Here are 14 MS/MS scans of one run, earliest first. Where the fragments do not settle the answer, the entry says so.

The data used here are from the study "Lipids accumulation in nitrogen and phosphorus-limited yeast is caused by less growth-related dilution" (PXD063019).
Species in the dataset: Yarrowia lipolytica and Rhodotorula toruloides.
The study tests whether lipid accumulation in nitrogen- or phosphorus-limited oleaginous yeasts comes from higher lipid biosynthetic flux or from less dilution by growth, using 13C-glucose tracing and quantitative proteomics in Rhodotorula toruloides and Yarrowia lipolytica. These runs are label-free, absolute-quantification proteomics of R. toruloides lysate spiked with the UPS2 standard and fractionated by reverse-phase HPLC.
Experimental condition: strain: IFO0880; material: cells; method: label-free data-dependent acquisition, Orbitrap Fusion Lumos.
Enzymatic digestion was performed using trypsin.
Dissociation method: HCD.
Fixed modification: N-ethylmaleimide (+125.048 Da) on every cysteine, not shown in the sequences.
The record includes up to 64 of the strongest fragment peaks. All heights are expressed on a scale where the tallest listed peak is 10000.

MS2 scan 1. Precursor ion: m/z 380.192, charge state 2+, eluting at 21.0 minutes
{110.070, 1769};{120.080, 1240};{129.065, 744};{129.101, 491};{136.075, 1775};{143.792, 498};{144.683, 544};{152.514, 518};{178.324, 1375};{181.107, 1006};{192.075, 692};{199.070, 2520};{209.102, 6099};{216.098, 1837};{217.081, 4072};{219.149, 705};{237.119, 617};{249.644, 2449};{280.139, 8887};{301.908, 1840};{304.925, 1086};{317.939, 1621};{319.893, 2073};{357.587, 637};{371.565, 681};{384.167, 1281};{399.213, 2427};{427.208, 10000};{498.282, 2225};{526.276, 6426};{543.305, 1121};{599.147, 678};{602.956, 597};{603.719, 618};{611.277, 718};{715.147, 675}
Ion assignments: b2 +AH (209.10), b3 +A (280.14), b4 +F (427.21), b5 +V (526.28), y2-H2O (216.10), y2-NH3 (217.08), a2 (181.11), a4 (399.21), a5 (498.28), imm. H (110.07), imm. F (120.08)
Rank 1: AHAFVQS (0.80); other (0.20)

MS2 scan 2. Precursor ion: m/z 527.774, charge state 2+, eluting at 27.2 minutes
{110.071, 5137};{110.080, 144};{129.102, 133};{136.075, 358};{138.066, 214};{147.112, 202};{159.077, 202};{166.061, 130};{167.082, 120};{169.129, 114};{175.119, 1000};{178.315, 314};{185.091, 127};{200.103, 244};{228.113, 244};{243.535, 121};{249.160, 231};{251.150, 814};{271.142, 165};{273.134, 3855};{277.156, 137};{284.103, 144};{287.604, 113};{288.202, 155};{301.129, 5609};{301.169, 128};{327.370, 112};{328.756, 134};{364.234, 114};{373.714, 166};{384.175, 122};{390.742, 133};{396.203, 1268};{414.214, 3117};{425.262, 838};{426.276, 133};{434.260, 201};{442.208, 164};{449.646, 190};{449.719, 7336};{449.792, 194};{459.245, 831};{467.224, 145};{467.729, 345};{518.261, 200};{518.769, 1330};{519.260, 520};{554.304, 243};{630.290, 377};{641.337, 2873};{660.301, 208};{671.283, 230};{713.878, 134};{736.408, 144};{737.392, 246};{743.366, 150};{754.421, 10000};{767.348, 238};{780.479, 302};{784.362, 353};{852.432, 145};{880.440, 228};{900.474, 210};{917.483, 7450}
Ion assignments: y1 +R (175.12), y2 +I (288.20), y3 +H (425.26), y4 +E (554.30), y5 +S (641.34), y6 +I (754.42), y7 +Y (917.48), y7(2+) (459.25), b2 +HY (301.13), b3 +I (414.21), b5 +SE (630.29), b6 +H (767.35), b6(2+) (384.18), y6-H2O (736.41), y6-NH3 (737.39), b3-H2O (396.20), a2 (273.13), precursor-H2O(2+) (518.77), precursor-NH3(2+) (519.26), int YI-CO (249.16), int HI (251.15), int YI (277.16), int ISEH (467.22), imm. H (110.07), imm. Y (136.08)
Rank 1: HYISEHIR (0.99)
Modifications: none | Monoisotopic mass: 1053.5356 Da | Intensity explained: 77% | Bonds covered: 7 of 7 | Cleavage: one end was not made by the enzyme

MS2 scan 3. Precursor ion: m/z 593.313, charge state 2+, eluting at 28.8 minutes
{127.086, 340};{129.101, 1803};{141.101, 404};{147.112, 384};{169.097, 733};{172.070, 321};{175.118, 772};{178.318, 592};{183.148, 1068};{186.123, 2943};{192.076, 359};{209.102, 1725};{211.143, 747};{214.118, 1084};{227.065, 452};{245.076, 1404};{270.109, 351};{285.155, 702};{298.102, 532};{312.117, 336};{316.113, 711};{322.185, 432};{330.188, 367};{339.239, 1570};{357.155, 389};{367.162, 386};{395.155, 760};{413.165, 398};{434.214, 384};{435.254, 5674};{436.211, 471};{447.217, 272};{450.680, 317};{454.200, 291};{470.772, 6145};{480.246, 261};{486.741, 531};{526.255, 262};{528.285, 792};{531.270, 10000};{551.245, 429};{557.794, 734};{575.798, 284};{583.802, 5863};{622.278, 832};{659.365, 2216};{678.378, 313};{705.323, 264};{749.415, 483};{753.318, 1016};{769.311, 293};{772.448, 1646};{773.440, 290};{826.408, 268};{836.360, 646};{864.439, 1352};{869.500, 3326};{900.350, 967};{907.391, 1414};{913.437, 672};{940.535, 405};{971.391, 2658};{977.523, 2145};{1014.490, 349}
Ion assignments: y1 +R (175.12), y4 +GMA (434.21), y5 +P (531.27), y6 +K (659.37), y6(2+) (330.19), y7 +L (772.45), y8 +P (869.50), y8(2+) (435.25), y9 +A (940.54), y9(2+) (470.77), y10(2+) +D (528.29), b2 +ED (245.08), b3 +A (316.11), b4 +P (413.17), b5 +L (526.26), b2-H2O (227.07), b3-H2O (298.10), b4-H2O (395.16), precursor-H2O(2+) (583.80), int AP-CO (141.10), int AP (169.10), int PL-CO (183.15), int PL (211.14), int PLK (339.24), int PGMA (357.16)
Rank 1: EDAPLKPGMAR picked at isotope +1 (0.90)
Modifications: none | Monoisotopic mass: 1183.6019 Da | Intensity explained: 62% | Bonds covered: 8 of 10

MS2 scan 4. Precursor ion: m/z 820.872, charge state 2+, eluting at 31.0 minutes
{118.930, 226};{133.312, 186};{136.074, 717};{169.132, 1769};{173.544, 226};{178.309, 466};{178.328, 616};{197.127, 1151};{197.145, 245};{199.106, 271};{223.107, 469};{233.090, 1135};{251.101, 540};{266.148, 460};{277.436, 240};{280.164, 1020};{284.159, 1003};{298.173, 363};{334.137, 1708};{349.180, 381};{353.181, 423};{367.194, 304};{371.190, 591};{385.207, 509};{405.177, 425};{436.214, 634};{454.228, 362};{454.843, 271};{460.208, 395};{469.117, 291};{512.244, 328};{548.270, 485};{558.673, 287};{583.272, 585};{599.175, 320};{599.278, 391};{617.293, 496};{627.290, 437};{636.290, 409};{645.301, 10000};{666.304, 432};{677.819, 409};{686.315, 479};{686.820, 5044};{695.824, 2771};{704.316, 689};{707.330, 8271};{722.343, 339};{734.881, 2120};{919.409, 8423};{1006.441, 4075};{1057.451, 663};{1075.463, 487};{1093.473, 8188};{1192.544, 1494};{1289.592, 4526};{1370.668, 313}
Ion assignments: y3 +SSR (349.18), y4 +S (436.21), y7 +PSS (707.33), y9 +PD (919.41), y9(2+) (460.21), y10 +S (1006.44), y11 +S (1093.47), y12 +V (1192.54), y13 +P (1289.59), y13(2+) (645.30), y14(2+) +T (695.82), b2 +YS (251.10), b5 +TPV (548.27), y11-H2O (1075.46), y13-H2O(2+) (636.29), y14-H2O(2+) (686.82), b2-H2O (233.09), b3-H2O (334.14), b6-H2O (617.29), b7-H2O (704.32), a2 (223.11), int PV-CO (169.13), int PV (197.13), int TP (199.11), int PVS-H2O (266.15), int TPV-H2O (280.16), int PVS (284.16), int TPV (298.17), int PVSS (371.19), int STPV (385.21), int PVSSPD (583.27), imm. Y (136.07)
Rank 1: YSTPVSSPDPSSSSSR (0.99)
Modifications: none | Monoisotopic mass: 1639.7326 Da | Intensity explained: 86% | Bonds covered: 9 of 15 | Cleavage: one end was not made by the enzyme

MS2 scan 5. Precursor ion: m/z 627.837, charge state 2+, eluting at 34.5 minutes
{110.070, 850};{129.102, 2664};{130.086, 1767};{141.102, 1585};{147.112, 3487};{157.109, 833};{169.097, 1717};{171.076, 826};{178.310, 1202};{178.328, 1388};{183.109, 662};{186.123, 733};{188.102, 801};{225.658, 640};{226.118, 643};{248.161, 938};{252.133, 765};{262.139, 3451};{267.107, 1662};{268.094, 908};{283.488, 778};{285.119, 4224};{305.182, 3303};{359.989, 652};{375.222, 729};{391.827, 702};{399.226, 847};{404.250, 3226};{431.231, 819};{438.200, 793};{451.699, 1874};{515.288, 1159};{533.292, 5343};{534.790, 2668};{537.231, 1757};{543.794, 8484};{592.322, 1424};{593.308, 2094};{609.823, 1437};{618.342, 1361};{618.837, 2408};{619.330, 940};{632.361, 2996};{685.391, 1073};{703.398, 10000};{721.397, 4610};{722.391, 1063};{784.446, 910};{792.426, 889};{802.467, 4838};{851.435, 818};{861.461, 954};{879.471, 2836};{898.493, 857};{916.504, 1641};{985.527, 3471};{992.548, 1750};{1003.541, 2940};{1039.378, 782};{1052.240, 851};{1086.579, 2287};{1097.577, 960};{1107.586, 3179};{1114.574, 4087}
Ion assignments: y1 +K (147.11), y2 +T (248.16), y3 +G (305.18), y4 +V (404.25), y5 +E (533.29), y6 +V (632.36), y7 +A (703.40), y8 +V (802.47), y9 +N (916.50), y10 +S (1003.54), y11 +T(-18.01) (1086.58), y11(2+) (543.79), y12(2+) +P (592.32), b2 +AP (169.10), b3 +T(-18.01) (252.13), y1-H2O (129.10), y1-NH3 (130.09), y5-H2O (515.29), y7-H2O (685.39), y9-H2O (898.49), y10-H2O (985.53), y11-H2O(2+) (534.79), a2 (141.10), precursor-H2O(2+) (618.84), precursor-NH3(2+) (619.33), int T(-18.01)S (171.08), int T(-18.01)SN-H2O (267.11), int T(-18.01)SN (285.12), int VAVE (399.23)
Rank 1: APT(-18.01)SNVAVEVGTK (0.70); APTS(-18.01)NVAVEVGTK (0.15)

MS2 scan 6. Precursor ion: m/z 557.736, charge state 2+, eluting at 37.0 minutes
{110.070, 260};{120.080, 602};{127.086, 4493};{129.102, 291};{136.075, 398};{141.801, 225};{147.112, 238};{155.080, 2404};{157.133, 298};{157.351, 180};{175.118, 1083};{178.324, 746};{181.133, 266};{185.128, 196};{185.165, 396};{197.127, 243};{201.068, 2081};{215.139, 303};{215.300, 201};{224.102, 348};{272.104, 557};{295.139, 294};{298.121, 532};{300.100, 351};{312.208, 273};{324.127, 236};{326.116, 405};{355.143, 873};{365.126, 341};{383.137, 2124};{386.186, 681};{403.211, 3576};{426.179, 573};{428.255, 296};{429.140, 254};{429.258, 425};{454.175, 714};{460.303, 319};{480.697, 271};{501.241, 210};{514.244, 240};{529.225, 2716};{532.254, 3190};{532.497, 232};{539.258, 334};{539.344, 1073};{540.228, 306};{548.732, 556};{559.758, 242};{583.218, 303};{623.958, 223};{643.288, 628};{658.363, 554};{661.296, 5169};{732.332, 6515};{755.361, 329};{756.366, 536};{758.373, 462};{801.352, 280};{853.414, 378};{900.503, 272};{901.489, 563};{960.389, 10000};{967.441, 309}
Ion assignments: y1 +R (175.12), y3 +PM (403.21), y4 +E (532.25), y5 +E (661.30), y6 +A (732.33), y7 +C (960.39), y7(2+) (480.70), y8(2+) +P (529.23), b2 +GP (155.08), b3 +C (383.14), b4 +A (454.18), b5 +E (583.22), y3-NH3 (386.19), y4-H2O (514.24), y5-H2O (643.29), b3-H2O (365.13), a2 (127.09), a3 (355.14), a4 (426.18), precursor-H2O(2+) (548.73), int CA-CO (272.10), int PC-CO (298.12), int CA (300.10), int PC (326.12), int CAE (429.14)
Rank 1: GPCAEEPMR (0.99)
Modifications: only the fixed ones | Monoisotopic mass: 1113.4583 Da | Intensity explained: 76% | Bonds covered: 7 of 8 | Cleavage: one end was not made by the enzyme

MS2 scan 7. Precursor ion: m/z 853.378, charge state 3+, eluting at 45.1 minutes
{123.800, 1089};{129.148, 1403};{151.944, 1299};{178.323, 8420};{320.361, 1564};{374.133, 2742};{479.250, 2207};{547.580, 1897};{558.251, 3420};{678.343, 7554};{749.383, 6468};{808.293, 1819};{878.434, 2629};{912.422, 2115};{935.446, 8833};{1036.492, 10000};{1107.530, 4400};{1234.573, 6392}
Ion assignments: y5 (479.25), y8 +GAA (678.34), y9 +A (749.38), y10 +E (878.43), y11 +G (935.45), y12 +T (1036.49), y13 +A (1107.53), b4 (374.13), b6 +LA (558.25)
Rank 1: SGNDLASFNTSN(+0.98)GNAATGEAGAASSASK (0.70); SGNDLASFN(+0.98)TSNGNAATGEAGAASSASK (0.15); SGNDLASFNTSNGN(+0.98)AATGEAGAASSASK (0.05)

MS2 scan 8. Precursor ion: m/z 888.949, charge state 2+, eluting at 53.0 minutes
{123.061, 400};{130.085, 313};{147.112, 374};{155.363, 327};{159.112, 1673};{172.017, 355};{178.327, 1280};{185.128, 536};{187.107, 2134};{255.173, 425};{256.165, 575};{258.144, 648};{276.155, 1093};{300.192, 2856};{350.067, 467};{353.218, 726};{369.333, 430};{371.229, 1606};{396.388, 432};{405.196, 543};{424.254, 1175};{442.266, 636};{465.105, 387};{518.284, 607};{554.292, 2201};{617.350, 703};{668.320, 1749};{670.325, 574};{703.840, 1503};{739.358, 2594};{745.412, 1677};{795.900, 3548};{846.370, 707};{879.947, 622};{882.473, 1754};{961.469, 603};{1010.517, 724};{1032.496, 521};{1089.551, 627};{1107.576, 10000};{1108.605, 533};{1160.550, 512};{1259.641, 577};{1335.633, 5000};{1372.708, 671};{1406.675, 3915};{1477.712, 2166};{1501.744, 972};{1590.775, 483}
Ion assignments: y1 +K (147.11), y2 +E (276.16), y3 +E (405.20), y4 +L (518.28), y5 +V (617.35), y7 +GA (745.41), y8 +H (882.47), y10 +GA (1010.52), y11 +P (1107.58), y11(2+) (554.29), y12 +C (1335.63), y12(2+) (668.32), y13 +A (1406.68), y13(2+) (703.84), y14 +A (1477.71), y14(2+) (739.36), y15 +L (1590.78), y15(2+) (795.90), b2 +SV (187.11), b3 +L (300.19), b4 +A (371.23), b5 +A (442.27), b6 +C (670.33), b10 (1032.50), b12 +GA (1160.55), b14 +VL (1372.71), b15 +E (1501.74), y1-NH3 (130.09), y2-H2O (258.14), b4-H2O (353.22), b5-H2O (424.25), a2 (159.11), precursor-H2O(2+) (879.95), int LA (185.13), int LAA (256.17)
Rank 1: SVLAACPGAHGAVLEEK (0.99)
Modifications: only the fixed ones | Monoisotopic mass: 1775.8876 Da | Intensity explained: 88% | Bonds covered: 13 of 16 | Cleavage: one end was not made by the enzyme

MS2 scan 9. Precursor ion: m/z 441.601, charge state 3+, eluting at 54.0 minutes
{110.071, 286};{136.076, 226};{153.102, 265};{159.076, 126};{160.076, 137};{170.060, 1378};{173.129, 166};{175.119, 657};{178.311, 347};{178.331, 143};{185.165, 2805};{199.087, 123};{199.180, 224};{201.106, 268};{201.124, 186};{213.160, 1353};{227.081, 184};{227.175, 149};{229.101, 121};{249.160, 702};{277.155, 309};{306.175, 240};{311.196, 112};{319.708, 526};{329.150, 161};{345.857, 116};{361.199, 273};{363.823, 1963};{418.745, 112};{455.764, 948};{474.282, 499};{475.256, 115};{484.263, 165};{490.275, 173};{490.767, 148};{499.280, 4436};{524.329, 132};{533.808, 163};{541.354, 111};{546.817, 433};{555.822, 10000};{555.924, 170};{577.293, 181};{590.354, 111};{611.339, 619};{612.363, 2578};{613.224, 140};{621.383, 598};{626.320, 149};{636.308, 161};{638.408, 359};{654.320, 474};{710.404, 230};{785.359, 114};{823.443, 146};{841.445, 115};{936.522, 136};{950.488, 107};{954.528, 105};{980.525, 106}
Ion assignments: y1 +R (175.12), y4 +PLR (541.35), y5 +P (638.41), y5(2+) (319.71), y8(2+) +GNT (455.76), y9(2+) +S (499.28), y10(2+) +I (555.82), y11(2+) +L (612.36), b2 +VL (213.16), y4-NH3 (524.33), y5-NH3 (621.38), y5-NH3(2+) (311.20), y9-NH3 (980.53), y9-H2O(2+) (490.28), y9-NH3(2+) (490.77), y10-H2O(2+) (546.82), a2 (185.17), int IS-CO (173.13), int LI-CO (199.18), int IS (201.12), int LI (227.18)
Rank 1: VLISGNTPPLRR (0.99)
Modifications: none | Monoisotopic mass: 1321.7830 Da | Intensity explained: 70% | Bonds covered: 7 of 11 | Cleavage: one end was not made by the enzyme

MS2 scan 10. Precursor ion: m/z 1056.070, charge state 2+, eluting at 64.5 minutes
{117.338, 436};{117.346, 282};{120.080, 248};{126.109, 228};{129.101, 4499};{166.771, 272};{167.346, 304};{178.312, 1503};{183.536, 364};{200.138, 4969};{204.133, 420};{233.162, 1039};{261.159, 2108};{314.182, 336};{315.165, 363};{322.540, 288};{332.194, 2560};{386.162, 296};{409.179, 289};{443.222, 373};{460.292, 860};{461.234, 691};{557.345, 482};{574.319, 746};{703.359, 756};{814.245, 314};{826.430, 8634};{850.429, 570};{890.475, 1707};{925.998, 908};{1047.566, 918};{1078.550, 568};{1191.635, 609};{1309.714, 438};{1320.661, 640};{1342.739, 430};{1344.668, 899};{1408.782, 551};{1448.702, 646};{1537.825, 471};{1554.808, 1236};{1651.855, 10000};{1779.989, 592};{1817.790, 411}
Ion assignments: y2 +GK (204.13), y4 +EQ (461.23), y5 +I (574.32), y6 +E (703.36), y12 (1344.67), y14 +PI (1554.81), y15 +P (1651.86), y15(2+) (826.43), y17(2+) +AK (926.00), b2 +FL (261.16), b3 +A (332.19), b4 +K (460.29), b5 +P (557.35), b12 (1309.71), b13 +V (1408.78), b14 +E (1537.83), b16(2+) +IE (890.48), y1-H2O (129.10), y3-NH3 (315.17), y4-H2O (443.22), b3-H2O (314.18), a2 (233.16), precursor-NH3(2+) (1047.57), int AK (200.14), imm. F (120.08)
Rank 1: FLAKPPIGEEVQVEIEQGK (0.99)
Modifications: none | Monoisotopic mass: 2110.1310 Da | Intensity explained: 84% | Bonds covered: 11 of 18 | Cleavage: one end was not made by the enzyme

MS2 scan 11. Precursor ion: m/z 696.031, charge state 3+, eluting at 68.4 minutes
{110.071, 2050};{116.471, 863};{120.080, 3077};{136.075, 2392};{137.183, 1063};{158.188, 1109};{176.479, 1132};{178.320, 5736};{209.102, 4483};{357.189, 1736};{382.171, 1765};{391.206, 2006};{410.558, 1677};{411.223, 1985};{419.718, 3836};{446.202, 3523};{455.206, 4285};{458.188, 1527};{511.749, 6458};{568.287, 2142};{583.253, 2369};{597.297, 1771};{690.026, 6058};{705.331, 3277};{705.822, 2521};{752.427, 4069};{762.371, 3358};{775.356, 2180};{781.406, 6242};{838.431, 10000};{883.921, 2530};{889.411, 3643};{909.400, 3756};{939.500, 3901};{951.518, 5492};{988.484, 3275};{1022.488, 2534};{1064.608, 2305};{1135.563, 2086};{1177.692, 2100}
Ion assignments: y7 (781.41), y7(2+) (391.21), y8 +G (838.43), y8(2+) (419.72), y9 +L (951.52), y10 +L (1064.61), y11 +L (1177.69), y14(2+) +PTQ (752.43), y18(2+) (939.50), b2 +HA (209.10), b6 (583.25), b9 +PTQ (909.40), b9(2+) (455.21), b10 +L (1022.49), b10(2+) (511.75), b11 +L (1135.56), b11(2+) (568.29), b8-H2O(2+) (382.17), b9-H2O(2+) (446.20), precursor-H2O(3+) (690.03), imm. H (110.07), imm. F (120.08)
Rank 1: HATASDPTQLLLGPFHGRPA (0.90)
Modifications: none | Monoisotopic mass: 2085.0756 Da | Intensity explained: 67% | Bonds covered: 7 of 19 | Cleavage: one end was not made by the enzyme

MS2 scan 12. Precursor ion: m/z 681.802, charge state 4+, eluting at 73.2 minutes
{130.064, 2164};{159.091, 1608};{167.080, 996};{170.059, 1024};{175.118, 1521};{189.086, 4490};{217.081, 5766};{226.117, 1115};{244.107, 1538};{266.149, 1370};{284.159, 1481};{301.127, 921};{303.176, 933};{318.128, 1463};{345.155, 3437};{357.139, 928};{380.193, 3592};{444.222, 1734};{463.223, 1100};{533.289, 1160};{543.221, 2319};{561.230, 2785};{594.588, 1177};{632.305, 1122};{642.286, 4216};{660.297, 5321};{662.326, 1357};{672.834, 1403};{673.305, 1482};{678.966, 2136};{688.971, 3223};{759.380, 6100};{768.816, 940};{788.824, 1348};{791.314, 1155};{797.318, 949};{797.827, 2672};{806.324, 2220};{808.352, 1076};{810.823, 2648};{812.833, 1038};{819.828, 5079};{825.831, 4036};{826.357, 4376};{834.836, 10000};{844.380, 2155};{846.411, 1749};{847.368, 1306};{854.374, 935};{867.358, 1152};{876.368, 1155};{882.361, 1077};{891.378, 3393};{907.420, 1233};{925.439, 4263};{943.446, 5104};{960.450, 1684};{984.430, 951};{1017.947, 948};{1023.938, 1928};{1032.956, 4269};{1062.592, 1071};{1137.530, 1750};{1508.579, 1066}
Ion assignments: y1 +R (175.12), y2 +Q (303.18), y4 +MV (533.29), y5 +E (662.33), y6 +P (759.38), y6(2+) (380.19), y7 +S (846.41), y8 +N (960.45), y15(2+) (806.32), y16(2+) +G (834.84), y17(2+) +I (891.38), y19(2+) +SV (984.43), y20(2+) +P (1032.96), b2 +SE (217.08), b3 +T (318.13), b5 +GW (561.23), b6 +V (660.30), b8 +PS (844.38), b9 +V (943.45), y14-H2O(2+) (768.82), y15-H2O(2+) (797.32), y16-H2O(2+) (825.83), y17-H2O(2+) (882.36), y20-H2O(2+) (1023.94), b4-H2O (357.14), b5-H2O (543.22), b6-H2O (642.29), b8-H2O (826.36), b9-H2O (925.44), a2 (189.09), a6 (632.31), int GW (244.11), int VPS-H2O (266.15), int VPS (284.16), int TGW (345.16), int TGWV (444.22), imm. W (159.09)
Rank 1: SETGWVPSVIGGGVQADANSPEMVQR with an iron(III) ion in place of three protons (+52.911 Da) (unlocalised) (0.90)

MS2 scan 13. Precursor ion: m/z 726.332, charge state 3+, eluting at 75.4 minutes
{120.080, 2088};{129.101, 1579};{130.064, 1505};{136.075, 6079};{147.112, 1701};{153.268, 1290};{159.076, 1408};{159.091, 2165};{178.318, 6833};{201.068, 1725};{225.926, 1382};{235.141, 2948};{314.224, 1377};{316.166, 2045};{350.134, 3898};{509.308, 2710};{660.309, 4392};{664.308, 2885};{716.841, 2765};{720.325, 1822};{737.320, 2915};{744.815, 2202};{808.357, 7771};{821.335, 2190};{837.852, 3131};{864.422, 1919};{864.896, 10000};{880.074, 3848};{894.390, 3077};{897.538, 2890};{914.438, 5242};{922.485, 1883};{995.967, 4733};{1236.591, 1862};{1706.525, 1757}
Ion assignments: y1 +K (147.11), y13(2+) (737.32), y15(2+) +AA (808.36), y16(2+) +L (864.90), y17(2+) +V (914.44), y18(2+) +Y (995.97), y18(3+) (664.31), b3 +GEY (350.13), b12 (1236.59), y1-H2O (129.10), a2 (159.08), precursor-H2O(3+) (720.33), imm. Y (136.08), imm. W (159.09)
Rank 1: GEYVLAAPGYSQVDEGIWGK with a calcium ion in place of two protons (+37.947 Da) (unlocalised) (0.40); other (0.60)

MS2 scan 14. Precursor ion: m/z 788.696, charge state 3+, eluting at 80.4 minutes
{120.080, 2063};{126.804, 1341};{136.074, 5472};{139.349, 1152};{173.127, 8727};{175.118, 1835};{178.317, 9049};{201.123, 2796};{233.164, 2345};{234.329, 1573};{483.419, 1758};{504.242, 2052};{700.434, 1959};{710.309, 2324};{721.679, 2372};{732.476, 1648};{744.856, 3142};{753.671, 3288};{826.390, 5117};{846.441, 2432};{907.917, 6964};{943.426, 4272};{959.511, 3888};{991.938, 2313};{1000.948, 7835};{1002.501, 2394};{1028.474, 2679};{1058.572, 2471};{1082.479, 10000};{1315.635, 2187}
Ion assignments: y1 +R (175.12), y8 (1002.50), y12(2+) (744.86), y13(2+) +Y (826.39), y14(2+) +Y (907.92), y16(2+) +DA (1000.95), y17(2+) +Y (1082.48), b2 +SL (201.12), y16-H2O(2+) (991.94), a2 (173.13), imm. Y (136.07)
Rank 1: SLYDAYYDELESYALHQQR (0.90)
Modifications: none | Monoisotopic mass: 2363.0706 Da | Intensity explained: 53% | Bonds covered: 7 of 18 | Cleavage: one end was not made by the enzyme